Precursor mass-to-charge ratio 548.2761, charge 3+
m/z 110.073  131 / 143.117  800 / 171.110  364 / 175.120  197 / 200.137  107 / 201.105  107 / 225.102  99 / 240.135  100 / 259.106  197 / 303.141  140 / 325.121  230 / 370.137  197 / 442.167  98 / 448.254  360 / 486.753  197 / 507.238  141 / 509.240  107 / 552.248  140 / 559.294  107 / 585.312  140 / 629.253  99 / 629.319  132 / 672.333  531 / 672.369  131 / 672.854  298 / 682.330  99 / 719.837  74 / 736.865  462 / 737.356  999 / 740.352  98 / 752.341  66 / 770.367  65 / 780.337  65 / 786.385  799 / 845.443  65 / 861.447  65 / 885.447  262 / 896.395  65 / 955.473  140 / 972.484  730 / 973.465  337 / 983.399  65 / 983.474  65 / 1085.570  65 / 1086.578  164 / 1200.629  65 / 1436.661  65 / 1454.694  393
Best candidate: AVESGNLSVNSHSSVR
Posterior probability: 99%
Mods: none
Theoretical neutral mass: 1641.8071 Da
Mass error: -0.4 ppm
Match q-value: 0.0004
Explained peaks:
ion	m/z
imm H	110.073
a2	143.117
b2	171.110
y1	175.120
internal SGN	259.106
y4	448.254
y9^2+	486.753
y5	585.312
y6	672.333
y14^2+	736.865
b8-H2O	740.352
y7	786.385
y8	885.447
y9-NH3	955.473
y9	972.484
y10	1085.570
y14-H2O	1454.694

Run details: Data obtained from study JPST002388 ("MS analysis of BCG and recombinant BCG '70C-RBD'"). Peptides were generated by digestion with trypsin. Recorded on TripleTOF 5600.